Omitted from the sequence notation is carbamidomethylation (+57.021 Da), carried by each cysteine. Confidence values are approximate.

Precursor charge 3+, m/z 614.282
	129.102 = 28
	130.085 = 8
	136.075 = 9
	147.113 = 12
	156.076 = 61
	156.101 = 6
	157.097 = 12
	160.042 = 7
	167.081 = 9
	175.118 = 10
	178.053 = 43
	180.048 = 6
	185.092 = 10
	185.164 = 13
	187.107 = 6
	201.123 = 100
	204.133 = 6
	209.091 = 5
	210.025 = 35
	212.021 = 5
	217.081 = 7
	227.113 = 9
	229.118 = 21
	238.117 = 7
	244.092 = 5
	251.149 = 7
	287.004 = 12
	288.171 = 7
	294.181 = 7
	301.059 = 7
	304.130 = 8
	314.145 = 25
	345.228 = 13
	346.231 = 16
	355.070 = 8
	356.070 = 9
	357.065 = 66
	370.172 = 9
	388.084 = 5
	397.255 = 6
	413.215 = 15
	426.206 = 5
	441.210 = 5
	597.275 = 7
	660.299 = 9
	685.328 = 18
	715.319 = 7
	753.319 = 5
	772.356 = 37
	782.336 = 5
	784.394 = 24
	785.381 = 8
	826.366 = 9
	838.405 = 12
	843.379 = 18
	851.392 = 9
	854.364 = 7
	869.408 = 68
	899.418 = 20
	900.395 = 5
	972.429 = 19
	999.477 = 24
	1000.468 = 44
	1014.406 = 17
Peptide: LKDDQDGAEPSANSVSAH
Estimated probability: 0.98
Modified residues: none; Elemental formula: C74H117N23O32; Theoretical neutral mass: 1839.8235 Da; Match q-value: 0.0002; Precursor neutral mass: 1839.824 Da; Specificity: one end was not made by the enzyme
What each peak is:
	129.102 = 28 [?]
	130.085 = 8 [?]
	136.075 = 9 [?]
	147.113 = 12 [?]
	156.076 = 61 [y1]
	156.101 = 6 [?]
	157.097 = 12 [?]
	160.042 = 7 [?]
	167.081 = 9 [?]
	175.118 = 10 [?]
	178.053 = 43 [?]
	180.048 = 6 [?]
	185.092 = 10 [?]
	185.164 = 13 [?]
	187.107 = 6 [?]
	201.123 = 100 [?]
	204.133 = 6 [?]
	209.091 = 5 [?]
	210.025 = 35 [?]
	212.021 = 5 [?]
	217.081 = 7 [?]
	227.113 = 9 [y2]
	229.118 = 21 [?]
	238.117 = 7 [?]
	244.092 = 5 [DGA internal]
	251.149 = 7 [?]
	287.004 = 12 [?]
	288.171 = 7 [?]
	294.181 = 7 [?]
	301.059 = 7 [?]
	304.130 = 8 [?]
	314.145 = 25 [y3]
	345.228 = 13 [?]
	346.231 = 16 [?]
	355.070 = 8 [?]
	356.070 = 9 [?]
	357.065 = 66 [?]
	370.172 = 9 [PSAN internal]
	388.084 = 5 [?]
	397.255 = 6 [?]
	413.215 = 15 [y4]
	426.206 = 5 [y9-H2O++]
	441.210 = 5 [?]
	597.275 = 7 [?]
	660.299 = 9 [?]
	685.328 = 18 [y7]
	715.319 = 7 [b6]
	753.319 = 5 [?]
	772.356 = 37 [b7]
	782.336 = 5 [?]
	784.394 = 24 [?]
	785.381 = 8 [?]
	826.366 = 9 [b8-NH3]
	838.405 = 12 [?]
	843.379 = 18 [b8]
	851.392 = 9 [y9-H2O]
	854.364 = 7 [?]
	869.408 = 68 [y9]
	899.418 = 20 [?]
	900.395 = 5 [?]
	972.429 = 19 [b9]
	999.477 = 24 [?]
	1000.468 = 44 [?]
	1014.406 = 17 [?]

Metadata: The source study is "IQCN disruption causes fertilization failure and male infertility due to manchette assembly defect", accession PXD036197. The sample was taken from Mus musculus. Conditions of this sample: strain: C57BL/6J; material: testis; time: 8 weeks of age; extract: calmodulin immunoprecipitation eluate. Digested with trypsin. Acquisition was done on Q Exactive HF. Fragments with a clear isotope pattern were recalculated as singly charged ions.